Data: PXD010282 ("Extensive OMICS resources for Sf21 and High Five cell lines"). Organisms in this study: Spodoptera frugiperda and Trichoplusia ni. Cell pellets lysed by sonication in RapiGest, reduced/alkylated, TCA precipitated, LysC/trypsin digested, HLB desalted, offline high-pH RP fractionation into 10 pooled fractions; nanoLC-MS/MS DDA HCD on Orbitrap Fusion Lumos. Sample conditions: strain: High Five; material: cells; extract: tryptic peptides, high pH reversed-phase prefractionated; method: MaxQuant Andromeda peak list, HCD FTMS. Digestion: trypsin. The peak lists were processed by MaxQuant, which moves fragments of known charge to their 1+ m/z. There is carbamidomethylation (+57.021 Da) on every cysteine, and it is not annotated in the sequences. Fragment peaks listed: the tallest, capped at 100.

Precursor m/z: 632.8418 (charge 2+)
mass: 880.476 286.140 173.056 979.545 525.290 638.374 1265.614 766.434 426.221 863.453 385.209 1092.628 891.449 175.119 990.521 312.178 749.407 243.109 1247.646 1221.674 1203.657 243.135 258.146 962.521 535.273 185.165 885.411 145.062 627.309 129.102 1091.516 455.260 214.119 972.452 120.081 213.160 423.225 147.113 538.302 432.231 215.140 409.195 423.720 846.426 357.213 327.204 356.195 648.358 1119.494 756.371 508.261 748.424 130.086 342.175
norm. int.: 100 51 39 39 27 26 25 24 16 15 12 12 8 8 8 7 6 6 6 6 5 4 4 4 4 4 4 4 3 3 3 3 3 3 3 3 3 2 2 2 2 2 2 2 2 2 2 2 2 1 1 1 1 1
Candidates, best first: {"[+43.0058]-ELVNQIVNHR": "90%"}
PTMs: carbamylation on the N-terminus
Elemental formula: C53H89N19O17
Error: +0.5 ppm
Intensity explained: 81%
Bond coverage: 9 of 9
Stretches of unproven order: none
Peak labels:
ion	m/z
a1	145.062
b1	173.056
y1	175.119
int LV-CO	185.165
int LV	213.160
int VN	214.119
int NQ	243.109
a2	258.146
b2	286.140
y2	312.178
int LVN	327.204
int VNQ	342.175
int NQI	356.195
a3	357.213
b3	385.209
y3-NH3	409.195
y3	426.221
y7-NH3 2+	432.231
int LVNQ	455.260
y4-NH3	508.261
y4	525.290
y9-NH3 2+	538.302
b5	627.309
y5	638.374
y6-NH3	749.407
y6	766.434
y7-NH3	863.453
y7	880.476
y8-NH3	962.521
y8	979.545
y9	1092.628